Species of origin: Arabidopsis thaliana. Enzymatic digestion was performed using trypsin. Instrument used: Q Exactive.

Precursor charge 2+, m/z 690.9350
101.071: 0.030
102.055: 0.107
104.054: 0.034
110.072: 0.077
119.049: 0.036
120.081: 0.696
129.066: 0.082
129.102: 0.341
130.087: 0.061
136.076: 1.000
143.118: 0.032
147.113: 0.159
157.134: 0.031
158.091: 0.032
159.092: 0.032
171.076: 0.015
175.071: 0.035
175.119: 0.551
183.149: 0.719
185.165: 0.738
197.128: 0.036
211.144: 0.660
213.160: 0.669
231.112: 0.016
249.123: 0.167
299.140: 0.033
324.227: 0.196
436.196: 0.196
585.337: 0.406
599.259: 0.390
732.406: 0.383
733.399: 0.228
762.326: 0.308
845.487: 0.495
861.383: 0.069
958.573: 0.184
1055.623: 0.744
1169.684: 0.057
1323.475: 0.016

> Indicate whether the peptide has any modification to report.
No, there is none to report.

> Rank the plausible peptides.
VILPIIFPALER (firm)

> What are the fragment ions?
y1+ at 175.119 | y5+ at 585.337 | y6+ at 732.406 | y7+ at 845.487 | y8+ at 958.573 | y9+ at 1055.623 | b2+ at 213.160 | y1-NH3+ at 158.091 | a2+ at 185.165 | LP-CO internal at 183.149 | LP internal at 211.144 | ILP internal at 324.227 | imm(E) at 102.055 | imm(F) at 120.081